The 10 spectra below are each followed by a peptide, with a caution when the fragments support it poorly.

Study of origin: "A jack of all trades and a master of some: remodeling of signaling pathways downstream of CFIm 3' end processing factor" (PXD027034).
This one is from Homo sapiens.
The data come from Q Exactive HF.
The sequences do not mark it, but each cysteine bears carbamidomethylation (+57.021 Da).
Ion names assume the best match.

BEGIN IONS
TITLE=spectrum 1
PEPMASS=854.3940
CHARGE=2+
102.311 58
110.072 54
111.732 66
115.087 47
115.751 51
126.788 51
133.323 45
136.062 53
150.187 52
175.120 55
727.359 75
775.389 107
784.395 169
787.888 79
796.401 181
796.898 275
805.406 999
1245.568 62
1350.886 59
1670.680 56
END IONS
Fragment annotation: none
First choice: unknown

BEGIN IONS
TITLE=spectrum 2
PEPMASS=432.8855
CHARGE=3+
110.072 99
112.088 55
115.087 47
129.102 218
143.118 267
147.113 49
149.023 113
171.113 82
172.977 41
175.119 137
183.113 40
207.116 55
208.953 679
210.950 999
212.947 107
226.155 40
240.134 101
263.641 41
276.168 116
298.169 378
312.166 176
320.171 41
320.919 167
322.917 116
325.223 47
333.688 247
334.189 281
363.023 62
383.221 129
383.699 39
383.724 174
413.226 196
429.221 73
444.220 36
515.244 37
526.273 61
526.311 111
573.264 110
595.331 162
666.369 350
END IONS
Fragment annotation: none
First choice: unassigned

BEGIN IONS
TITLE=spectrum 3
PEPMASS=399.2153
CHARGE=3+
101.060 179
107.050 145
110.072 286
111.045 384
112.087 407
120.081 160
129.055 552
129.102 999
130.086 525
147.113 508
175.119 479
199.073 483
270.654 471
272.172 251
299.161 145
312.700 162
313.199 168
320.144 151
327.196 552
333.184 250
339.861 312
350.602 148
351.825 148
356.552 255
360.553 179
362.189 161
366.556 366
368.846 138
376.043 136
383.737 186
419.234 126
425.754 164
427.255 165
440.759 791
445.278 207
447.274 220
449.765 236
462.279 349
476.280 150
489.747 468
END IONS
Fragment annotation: {"147.113": "y1+", "445.278": "y4+", "489.747": "b8++", "129.102": "y1-H2O+", "130.086": "y1-NH3+", "270.654": "b5-H3PO4++", "327.196": "b6-H3PO4++", "383.737": "b7-H3PO4++", "440.759": "b8-H3PO4++", "476.280": "b9-H3PO4++", "366.556": "precursor-H3PO4+++", "112.087": "imm R-NH3"}
First choice: ARRSS[Phospho]LLNAK
Probability correct: 60%
Other possibilities: ARRS[Phospho]SLLNAK [40%]
Localization is not certain.

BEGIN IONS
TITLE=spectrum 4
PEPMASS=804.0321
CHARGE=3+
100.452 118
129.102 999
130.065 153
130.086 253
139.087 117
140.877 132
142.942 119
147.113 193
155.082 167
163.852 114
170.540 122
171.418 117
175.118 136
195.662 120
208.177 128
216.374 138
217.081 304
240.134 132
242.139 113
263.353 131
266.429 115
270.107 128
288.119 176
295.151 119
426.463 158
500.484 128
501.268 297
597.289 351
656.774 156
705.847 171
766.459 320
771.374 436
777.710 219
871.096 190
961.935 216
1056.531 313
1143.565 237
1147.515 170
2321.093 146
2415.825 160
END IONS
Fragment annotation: none
First choice: unassigned

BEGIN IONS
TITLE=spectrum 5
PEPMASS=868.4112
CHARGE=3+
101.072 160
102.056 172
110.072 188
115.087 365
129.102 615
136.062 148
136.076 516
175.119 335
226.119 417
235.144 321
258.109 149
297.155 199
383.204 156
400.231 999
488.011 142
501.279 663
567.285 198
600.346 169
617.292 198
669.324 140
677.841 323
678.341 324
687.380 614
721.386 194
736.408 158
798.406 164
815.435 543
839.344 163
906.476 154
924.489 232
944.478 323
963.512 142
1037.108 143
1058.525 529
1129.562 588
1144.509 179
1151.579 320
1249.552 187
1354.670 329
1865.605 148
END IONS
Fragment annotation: none
First choice: not identified

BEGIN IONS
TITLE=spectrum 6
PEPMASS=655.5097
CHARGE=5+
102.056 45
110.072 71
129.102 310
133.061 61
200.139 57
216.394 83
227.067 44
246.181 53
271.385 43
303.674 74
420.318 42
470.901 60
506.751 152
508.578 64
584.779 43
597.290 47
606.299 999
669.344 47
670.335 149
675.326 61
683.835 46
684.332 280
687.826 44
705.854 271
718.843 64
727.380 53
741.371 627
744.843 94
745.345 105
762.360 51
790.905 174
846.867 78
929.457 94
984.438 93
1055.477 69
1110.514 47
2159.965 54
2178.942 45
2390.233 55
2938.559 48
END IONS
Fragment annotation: none
First choice: unassigned

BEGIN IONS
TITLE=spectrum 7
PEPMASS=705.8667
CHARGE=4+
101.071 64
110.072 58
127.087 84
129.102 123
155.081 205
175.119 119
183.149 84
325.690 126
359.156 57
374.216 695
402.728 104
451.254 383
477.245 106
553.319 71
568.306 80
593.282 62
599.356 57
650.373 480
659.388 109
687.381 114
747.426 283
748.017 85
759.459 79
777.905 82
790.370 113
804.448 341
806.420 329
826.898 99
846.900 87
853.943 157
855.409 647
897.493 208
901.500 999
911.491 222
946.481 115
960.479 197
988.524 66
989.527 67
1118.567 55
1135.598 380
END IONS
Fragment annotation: none
First choice: unassigned

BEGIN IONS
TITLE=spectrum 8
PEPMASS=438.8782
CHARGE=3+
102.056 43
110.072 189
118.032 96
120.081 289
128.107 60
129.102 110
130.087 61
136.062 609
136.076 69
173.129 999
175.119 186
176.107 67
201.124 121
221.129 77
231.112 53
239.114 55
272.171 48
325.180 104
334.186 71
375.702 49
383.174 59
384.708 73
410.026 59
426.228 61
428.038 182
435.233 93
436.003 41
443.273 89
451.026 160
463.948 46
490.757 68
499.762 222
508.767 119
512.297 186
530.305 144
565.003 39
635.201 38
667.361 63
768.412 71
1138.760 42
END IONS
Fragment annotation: {"175.119": "y1+", "383.174": "y6++", "201.124": "b2+", "443.273": "y4-H3PO4+", "530.305": "y5-H3PO4+", "667.361": "y6-H3PO4+", "334.186": "y6-H3PO4++", "768.412": "y7-H3PO4+", "384.708": "y7-H3PO4++", "435.233": "y8-H3PO4++", "508.767": "y9-H3PO4++", "173.129": "a2+", "239.114": "int TH", "110.072": "imm H", "120.081": "imm F"}
First choice: SLFTTHSS[Phospho]AKR
Probability correct: 90%
Other possibilities: SLFTTHS[Phospho]SAKR [10%]
Localization is not certain.
Precursor error: -0.1 ppm | Residues the ladder does not order: S1-L2, F3-T5, H6-K10

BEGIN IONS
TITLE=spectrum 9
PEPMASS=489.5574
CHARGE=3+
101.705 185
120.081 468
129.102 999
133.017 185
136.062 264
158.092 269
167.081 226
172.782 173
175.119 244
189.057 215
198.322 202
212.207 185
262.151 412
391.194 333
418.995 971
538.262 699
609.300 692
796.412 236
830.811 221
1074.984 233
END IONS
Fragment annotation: none
First choice: not identified

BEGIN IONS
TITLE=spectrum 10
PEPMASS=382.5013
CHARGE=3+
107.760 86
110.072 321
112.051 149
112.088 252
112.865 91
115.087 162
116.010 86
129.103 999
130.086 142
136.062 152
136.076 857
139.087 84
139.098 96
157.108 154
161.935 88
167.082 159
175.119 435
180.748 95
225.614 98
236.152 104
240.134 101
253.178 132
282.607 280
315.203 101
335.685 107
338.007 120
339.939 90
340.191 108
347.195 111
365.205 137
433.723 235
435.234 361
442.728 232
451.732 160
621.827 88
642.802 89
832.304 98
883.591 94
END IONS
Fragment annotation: none
First choice: no peptide assigned